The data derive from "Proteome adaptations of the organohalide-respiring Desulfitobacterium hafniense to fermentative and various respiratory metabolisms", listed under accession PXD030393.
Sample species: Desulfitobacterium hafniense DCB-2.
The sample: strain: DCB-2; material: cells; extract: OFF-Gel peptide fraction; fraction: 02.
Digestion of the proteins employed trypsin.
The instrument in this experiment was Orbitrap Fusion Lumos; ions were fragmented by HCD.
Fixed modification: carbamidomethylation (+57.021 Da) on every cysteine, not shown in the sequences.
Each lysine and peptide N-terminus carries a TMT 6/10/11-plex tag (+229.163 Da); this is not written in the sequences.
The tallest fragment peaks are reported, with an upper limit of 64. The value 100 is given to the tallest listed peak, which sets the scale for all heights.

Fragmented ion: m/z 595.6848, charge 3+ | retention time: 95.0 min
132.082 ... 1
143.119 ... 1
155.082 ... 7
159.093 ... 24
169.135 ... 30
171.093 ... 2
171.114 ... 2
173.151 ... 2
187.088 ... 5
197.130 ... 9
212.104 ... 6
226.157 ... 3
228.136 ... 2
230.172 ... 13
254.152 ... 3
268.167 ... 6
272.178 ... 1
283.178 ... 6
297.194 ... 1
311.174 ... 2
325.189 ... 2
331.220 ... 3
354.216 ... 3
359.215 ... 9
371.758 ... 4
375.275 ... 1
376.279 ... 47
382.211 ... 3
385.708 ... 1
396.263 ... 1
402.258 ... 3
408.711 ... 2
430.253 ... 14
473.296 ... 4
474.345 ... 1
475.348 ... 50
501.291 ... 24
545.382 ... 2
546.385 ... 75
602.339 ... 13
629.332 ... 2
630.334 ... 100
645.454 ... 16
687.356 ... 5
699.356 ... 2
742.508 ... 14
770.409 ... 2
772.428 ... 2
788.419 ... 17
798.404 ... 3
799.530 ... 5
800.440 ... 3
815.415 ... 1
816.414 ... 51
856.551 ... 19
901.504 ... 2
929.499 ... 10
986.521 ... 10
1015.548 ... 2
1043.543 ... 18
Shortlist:
* EAAEWIGGPVAVK (firm)
Molecular formula: C77[13C]8H135N17[15N]2O22; Precursor mass error: +4.9 ppm; Explained intensity: 92%; Bonds covered: 12 of 12; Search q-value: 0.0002
Annotation: 143.119: IG-CO internal; 155.082: GP internal; 159.093: immonium W; 169.135: PV-CO internal; 171.114: IG internal; 197.130: PV internal; 212.104: GGP internal; 228.136: IGG internal; 230.172: whole tag; 254.152: GPV internal; 268.167: PVA internal; 311.174: GGPV internal; 325.189: IGGP internal; 331.220: a1; 359.215: b1; 371.758: y5²⁺; 376.279: y1; 402.258: a2; 430.253: b2; 473.296: a3; 475.348: y2; 501.291: b3; 546.385: y3; 602.339: a4; 630.334: b4; 645.454: y4; 742.508: y5; 788.419: a5; 798.404: b5-H2O; 799.530: y6; 816.414: b5; 856.551: y7; 901.504: a6; 929.499: b6; 986.521: b7; 1015.548: a8; 1043.543: b8